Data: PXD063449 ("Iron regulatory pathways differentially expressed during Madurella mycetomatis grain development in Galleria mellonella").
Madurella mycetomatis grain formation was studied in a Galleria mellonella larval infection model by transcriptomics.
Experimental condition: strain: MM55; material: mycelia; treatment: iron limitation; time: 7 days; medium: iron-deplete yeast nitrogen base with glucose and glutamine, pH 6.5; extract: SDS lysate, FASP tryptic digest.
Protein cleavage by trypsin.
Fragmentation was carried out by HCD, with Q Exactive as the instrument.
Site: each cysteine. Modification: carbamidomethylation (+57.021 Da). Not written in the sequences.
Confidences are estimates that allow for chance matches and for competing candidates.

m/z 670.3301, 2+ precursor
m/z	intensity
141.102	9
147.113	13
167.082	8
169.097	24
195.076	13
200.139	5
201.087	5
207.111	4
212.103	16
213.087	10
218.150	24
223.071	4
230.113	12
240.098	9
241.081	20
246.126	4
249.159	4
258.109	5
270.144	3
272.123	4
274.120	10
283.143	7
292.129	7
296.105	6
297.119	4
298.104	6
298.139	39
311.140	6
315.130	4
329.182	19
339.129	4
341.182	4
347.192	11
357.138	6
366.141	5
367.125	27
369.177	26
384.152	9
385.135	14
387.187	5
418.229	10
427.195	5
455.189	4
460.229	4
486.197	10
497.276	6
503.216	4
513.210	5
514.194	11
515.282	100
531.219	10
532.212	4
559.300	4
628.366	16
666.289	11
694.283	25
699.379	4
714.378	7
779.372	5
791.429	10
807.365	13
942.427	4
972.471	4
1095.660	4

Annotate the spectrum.
147.11 → y1 +K
218.15 → y2 +A
347.19 → y3 +E
418.23 → y4 +A
515.28 → y5 +P
628.37 → y6 +I
791.43 → y7 +Y
258.11 → b2 +QE
315.13 → b3 +G
200.14 → y2-H2O
329.18 → y3-H2O
497.28 → y5-H2O
240.10 → b2-H2O
241.08 → b2-NH3
297.12 → b3-H2O
298.10 → b3-NH3
384.15 → b4-H2O
385.14 → b4-NH3
531.22 → b5-H2O
694.28 → b6-H2O
807.37 → b7-H2O
230.11 → a2
141.10 → internal-PA-CO
169.10 → internal-PA
201.09 → internal-AE
272.12 → internal-AEA
274.12 → internal-GSF-H2O
283.14 → internal-FY-CO
292.13 → internal-GSF
298.14 → internal-PAE
311.14 → internal-FY
369.18 → internal-PAEA
455.19 → internal-GSFY

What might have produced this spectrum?
QEGSFYIPAEAK
ID confidence: almost certain

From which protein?
60S ribosomal protein L7 (MMYC01_208150, A0A175VSZ5), residues 84 to 95.

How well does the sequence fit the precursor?
Error in ppm: 0.0 (calculated m/z 670.3301).

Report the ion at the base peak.
m/z 515.282 is due to y5, that is, the last 5 residues (PAEAK), charge 1+.

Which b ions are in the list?
b2 and b3.